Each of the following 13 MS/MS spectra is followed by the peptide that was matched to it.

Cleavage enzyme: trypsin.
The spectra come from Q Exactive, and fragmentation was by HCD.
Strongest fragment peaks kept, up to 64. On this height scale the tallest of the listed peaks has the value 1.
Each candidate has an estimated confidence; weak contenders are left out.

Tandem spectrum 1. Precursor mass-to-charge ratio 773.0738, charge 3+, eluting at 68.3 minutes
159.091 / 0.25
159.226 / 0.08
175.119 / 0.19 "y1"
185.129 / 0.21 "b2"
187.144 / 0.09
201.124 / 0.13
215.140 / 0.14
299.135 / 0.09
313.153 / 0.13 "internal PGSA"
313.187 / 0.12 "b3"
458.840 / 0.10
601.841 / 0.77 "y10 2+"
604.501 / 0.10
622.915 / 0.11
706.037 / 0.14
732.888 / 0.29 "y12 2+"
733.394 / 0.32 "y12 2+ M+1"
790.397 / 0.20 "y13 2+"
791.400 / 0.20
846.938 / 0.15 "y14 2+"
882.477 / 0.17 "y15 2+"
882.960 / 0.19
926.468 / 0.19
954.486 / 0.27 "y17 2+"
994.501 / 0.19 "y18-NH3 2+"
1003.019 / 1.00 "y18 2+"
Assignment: ALQPGSALDFDQRVQAVQAFR - 0.90

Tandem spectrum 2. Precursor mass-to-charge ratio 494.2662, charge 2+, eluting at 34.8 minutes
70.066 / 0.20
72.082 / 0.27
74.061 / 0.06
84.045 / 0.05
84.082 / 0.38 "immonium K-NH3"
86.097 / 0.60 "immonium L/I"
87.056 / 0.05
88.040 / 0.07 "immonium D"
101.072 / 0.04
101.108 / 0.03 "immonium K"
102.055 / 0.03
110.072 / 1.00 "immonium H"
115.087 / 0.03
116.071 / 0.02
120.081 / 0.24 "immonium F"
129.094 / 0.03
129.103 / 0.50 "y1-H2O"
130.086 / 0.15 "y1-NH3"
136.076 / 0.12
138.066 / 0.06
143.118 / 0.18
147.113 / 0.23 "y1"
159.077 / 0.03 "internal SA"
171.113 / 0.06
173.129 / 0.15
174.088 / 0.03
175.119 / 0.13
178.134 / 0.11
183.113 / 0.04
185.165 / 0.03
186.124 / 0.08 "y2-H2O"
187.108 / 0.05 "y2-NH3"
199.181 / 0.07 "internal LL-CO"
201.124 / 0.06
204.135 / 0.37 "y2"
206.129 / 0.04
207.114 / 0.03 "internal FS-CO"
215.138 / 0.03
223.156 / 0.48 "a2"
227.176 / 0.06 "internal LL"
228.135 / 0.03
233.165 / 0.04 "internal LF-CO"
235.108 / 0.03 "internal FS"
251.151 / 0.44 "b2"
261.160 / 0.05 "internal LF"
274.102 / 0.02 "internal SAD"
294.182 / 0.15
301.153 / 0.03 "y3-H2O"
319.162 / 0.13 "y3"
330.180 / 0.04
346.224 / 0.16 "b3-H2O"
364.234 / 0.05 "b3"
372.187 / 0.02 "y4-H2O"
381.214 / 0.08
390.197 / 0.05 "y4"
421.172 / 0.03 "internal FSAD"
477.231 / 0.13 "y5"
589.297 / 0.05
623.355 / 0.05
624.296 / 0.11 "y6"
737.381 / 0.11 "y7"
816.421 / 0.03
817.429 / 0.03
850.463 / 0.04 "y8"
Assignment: HLLFSADGK - 0.99

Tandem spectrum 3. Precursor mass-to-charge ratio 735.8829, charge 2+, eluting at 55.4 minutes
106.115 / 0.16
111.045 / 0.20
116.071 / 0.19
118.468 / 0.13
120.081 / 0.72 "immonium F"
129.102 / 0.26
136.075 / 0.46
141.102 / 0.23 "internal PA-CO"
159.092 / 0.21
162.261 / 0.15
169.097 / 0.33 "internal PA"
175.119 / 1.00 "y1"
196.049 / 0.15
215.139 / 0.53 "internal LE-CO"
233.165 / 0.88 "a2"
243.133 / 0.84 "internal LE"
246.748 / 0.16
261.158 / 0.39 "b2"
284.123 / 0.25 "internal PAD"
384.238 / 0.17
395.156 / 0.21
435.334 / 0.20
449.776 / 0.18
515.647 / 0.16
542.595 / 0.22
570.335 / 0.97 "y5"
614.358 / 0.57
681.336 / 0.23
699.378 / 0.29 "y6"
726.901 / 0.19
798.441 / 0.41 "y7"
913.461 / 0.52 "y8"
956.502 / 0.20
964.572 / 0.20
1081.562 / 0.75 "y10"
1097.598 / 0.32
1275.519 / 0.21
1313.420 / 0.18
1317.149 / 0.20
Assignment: FLEPADVEPAQVR - 0.99

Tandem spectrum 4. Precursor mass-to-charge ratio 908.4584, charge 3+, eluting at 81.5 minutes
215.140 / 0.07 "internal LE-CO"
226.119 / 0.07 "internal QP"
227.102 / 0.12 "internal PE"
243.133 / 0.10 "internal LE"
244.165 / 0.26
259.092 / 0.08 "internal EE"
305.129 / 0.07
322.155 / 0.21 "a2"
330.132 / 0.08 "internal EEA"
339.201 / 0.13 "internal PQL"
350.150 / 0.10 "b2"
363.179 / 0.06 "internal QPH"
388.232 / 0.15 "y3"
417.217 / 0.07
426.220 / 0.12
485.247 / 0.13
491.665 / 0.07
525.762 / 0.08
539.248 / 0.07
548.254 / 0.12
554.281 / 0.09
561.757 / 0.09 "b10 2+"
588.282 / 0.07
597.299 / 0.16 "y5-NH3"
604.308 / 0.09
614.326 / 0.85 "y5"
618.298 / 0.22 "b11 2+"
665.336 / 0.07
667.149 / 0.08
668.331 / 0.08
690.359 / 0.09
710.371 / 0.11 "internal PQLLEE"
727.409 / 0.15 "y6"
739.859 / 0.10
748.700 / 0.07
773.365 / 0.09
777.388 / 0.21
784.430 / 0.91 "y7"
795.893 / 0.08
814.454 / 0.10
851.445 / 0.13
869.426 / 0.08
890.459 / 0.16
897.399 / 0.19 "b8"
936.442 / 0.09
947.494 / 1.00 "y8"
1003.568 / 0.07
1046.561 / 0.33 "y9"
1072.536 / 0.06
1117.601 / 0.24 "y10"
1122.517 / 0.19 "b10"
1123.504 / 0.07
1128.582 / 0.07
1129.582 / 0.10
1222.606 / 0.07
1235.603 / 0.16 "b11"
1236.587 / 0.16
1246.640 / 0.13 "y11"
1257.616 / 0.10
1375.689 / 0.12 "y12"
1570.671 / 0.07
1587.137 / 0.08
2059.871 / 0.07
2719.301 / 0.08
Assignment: WYGQPHGAPQLLEEAVYGLPEVNR - 0.99

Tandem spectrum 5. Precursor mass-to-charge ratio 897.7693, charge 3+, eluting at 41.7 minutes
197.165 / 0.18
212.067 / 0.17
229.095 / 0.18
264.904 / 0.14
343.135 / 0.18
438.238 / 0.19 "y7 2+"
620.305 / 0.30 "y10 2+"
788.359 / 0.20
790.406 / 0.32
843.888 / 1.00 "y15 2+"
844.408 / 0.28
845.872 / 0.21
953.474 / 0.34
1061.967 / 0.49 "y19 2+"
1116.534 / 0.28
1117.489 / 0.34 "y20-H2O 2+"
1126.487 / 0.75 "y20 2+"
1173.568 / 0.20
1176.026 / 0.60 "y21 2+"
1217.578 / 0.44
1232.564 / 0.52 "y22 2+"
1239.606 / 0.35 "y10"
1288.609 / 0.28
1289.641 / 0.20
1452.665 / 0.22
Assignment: KVIVEGYTDSTGSDSYNQSLSERR - 0.90

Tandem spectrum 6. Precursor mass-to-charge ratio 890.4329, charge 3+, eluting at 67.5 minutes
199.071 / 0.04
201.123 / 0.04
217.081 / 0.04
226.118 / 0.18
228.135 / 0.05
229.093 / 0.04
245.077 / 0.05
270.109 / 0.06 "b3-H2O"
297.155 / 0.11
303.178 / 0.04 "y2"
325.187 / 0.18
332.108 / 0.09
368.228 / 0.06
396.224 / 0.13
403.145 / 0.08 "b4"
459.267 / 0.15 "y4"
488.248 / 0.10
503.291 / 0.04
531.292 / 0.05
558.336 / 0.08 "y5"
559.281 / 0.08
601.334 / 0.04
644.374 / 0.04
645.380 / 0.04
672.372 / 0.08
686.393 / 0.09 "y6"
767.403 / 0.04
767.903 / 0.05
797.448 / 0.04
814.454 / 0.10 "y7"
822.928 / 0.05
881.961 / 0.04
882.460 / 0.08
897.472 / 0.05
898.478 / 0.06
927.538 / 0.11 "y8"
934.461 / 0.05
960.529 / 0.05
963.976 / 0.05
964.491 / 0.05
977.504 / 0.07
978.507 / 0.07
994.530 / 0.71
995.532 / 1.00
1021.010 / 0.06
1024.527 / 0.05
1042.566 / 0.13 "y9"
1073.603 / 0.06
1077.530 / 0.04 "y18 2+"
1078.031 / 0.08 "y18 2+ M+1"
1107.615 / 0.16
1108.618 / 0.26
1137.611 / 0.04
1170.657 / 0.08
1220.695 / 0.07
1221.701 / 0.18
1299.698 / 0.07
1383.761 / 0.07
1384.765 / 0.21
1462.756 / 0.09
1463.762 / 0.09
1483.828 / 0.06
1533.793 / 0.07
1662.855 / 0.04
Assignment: ASEDLSKYNQAYEQDLQQVGVQR - 0.99

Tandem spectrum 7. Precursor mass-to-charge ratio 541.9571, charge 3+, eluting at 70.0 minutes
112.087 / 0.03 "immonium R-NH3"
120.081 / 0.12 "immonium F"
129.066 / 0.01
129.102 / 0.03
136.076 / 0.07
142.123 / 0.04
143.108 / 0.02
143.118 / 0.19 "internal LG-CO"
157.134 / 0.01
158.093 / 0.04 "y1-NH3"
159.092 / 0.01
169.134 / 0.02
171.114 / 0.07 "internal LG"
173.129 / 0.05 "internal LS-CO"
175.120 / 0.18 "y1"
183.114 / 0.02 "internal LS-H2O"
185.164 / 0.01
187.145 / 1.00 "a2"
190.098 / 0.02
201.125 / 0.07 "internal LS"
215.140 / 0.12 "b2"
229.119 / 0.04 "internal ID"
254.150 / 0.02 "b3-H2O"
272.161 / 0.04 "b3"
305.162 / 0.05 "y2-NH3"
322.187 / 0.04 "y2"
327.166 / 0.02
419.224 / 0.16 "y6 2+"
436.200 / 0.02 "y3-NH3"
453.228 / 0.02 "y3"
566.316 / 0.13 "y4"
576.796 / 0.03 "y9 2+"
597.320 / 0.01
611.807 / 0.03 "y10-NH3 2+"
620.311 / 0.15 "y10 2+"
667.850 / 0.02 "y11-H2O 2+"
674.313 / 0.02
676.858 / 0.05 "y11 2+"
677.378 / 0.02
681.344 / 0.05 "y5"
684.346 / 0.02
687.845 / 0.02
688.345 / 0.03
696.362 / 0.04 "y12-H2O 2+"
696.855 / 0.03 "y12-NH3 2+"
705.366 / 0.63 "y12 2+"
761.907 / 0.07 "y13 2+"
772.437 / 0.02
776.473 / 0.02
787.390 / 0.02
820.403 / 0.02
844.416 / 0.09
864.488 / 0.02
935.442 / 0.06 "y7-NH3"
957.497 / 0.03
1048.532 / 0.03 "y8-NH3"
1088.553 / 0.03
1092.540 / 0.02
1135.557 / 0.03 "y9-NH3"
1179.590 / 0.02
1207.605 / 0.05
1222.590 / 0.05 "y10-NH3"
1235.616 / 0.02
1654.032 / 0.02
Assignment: TLGLSSIDRDLMFR - 0.99

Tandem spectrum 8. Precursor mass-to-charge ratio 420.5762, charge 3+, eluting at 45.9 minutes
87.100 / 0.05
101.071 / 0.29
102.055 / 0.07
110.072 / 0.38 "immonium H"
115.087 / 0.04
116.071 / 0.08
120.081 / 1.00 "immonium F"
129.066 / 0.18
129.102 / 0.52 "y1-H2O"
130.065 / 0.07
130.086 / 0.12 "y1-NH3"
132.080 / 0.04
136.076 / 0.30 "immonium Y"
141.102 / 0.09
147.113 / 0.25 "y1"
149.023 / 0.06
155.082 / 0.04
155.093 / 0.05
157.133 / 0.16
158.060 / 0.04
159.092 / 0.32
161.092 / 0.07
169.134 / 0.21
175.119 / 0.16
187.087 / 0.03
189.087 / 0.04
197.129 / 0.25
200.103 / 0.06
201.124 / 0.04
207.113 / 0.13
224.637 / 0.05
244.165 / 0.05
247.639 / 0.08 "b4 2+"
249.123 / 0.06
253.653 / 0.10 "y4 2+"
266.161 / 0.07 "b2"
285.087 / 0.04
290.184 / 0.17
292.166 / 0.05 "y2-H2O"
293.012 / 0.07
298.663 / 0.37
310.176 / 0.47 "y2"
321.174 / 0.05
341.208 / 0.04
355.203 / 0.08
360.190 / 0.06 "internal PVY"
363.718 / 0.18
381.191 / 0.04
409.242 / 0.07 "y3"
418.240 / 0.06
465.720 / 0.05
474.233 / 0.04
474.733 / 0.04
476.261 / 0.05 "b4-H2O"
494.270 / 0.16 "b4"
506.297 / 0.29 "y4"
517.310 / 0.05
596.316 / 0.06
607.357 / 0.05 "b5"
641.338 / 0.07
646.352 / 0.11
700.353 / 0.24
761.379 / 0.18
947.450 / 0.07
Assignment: HKLDIFPVYK - 0.99

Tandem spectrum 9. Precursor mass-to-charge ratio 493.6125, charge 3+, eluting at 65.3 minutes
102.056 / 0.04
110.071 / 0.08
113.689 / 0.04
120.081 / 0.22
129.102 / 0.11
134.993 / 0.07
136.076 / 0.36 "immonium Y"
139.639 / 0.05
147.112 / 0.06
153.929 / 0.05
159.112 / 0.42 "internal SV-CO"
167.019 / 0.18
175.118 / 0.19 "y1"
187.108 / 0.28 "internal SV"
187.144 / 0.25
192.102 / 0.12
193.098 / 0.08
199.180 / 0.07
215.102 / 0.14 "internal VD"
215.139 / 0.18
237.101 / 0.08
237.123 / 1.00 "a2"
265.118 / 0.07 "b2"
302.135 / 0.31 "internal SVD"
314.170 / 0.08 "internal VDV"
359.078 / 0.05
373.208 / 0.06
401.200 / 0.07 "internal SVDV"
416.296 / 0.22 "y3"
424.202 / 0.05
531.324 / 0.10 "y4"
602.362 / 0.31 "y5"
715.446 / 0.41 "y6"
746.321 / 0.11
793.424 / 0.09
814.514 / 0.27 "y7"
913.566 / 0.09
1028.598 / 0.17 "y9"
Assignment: TYSVDVVLADLKR - 0.99

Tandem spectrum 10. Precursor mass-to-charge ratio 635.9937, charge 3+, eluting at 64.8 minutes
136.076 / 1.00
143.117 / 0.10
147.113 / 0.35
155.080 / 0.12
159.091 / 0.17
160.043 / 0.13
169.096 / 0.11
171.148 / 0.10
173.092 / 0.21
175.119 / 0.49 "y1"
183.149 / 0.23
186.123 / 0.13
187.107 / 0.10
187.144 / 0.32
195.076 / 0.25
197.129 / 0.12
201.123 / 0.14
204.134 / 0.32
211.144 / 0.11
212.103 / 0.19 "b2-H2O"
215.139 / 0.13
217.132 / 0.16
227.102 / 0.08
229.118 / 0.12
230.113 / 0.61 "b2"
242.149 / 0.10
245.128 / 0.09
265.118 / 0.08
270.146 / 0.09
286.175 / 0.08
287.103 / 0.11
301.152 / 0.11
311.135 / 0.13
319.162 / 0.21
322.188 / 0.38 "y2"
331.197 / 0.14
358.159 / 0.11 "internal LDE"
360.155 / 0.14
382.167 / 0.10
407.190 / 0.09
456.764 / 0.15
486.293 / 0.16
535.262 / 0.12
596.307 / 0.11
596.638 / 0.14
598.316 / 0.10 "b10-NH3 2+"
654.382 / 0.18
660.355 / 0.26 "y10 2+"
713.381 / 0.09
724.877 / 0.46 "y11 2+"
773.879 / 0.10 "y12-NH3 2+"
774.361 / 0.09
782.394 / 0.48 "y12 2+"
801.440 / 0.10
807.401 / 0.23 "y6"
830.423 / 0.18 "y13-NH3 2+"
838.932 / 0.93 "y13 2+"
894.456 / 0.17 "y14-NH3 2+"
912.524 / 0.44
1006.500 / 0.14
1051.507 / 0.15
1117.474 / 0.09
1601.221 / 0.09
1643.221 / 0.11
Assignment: TQLDEIRKDLNEEFR - 0.99

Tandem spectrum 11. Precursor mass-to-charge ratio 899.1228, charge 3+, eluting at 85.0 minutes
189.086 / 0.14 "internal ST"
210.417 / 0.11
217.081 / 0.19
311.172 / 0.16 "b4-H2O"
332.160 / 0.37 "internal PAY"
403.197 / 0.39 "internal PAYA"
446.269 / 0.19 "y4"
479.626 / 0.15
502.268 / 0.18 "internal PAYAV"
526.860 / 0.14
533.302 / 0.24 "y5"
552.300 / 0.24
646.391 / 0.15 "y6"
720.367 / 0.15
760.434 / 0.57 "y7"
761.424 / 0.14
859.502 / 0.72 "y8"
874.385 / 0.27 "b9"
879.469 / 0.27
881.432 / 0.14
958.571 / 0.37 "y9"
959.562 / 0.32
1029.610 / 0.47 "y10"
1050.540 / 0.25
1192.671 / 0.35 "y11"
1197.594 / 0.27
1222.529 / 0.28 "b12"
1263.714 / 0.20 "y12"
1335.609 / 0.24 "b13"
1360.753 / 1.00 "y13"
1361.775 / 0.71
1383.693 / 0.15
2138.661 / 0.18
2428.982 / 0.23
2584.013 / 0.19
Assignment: AVGTVEDSDYGQIPAYAVVNLSTGLR - 0.90

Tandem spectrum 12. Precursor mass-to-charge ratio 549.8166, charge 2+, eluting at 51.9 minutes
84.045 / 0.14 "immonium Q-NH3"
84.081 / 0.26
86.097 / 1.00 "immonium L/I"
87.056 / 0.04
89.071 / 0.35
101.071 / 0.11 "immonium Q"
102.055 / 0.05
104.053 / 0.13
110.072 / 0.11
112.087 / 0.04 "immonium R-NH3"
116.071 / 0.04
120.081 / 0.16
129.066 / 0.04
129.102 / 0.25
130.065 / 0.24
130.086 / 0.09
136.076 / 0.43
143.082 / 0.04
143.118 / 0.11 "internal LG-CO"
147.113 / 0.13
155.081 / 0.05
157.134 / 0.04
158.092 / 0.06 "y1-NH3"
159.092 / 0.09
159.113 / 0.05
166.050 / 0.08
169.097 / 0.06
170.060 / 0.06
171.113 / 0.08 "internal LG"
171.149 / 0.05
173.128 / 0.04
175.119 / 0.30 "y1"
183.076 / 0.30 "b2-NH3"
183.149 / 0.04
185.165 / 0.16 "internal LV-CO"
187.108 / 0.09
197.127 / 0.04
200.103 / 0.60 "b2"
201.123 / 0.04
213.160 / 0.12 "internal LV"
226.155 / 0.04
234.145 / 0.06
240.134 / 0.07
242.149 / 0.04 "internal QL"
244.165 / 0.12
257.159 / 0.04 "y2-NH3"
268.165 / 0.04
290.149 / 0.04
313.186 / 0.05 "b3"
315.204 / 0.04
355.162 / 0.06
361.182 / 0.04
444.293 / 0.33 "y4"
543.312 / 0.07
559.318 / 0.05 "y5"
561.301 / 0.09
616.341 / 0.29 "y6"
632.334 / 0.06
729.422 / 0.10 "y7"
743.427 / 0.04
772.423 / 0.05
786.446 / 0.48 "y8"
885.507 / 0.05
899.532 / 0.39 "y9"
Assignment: AQLGIGDGLVR - 0.99

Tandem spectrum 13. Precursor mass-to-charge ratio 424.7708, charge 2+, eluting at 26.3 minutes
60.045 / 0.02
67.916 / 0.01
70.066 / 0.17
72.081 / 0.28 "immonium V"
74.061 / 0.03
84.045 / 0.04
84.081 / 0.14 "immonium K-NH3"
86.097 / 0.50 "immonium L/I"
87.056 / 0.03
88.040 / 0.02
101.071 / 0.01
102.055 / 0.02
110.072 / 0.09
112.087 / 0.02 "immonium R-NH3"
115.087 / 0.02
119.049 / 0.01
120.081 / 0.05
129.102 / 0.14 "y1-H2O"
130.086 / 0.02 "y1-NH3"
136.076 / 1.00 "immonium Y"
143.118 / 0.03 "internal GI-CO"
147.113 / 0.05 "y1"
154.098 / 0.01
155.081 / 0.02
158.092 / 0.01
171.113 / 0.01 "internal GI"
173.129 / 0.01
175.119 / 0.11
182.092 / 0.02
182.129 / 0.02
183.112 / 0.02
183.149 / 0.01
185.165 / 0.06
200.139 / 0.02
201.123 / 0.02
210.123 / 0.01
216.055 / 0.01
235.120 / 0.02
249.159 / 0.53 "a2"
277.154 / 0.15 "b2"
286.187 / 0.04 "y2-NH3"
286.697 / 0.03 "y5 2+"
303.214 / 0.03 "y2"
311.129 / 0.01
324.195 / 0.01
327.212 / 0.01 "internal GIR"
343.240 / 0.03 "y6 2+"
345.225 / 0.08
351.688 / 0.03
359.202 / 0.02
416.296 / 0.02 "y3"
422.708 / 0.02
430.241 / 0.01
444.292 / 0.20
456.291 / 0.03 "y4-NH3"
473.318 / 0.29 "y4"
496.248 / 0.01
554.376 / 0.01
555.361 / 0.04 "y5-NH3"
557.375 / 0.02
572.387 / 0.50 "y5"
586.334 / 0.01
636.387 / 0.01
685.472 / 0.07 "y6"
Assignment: YLVGIRK - 0.99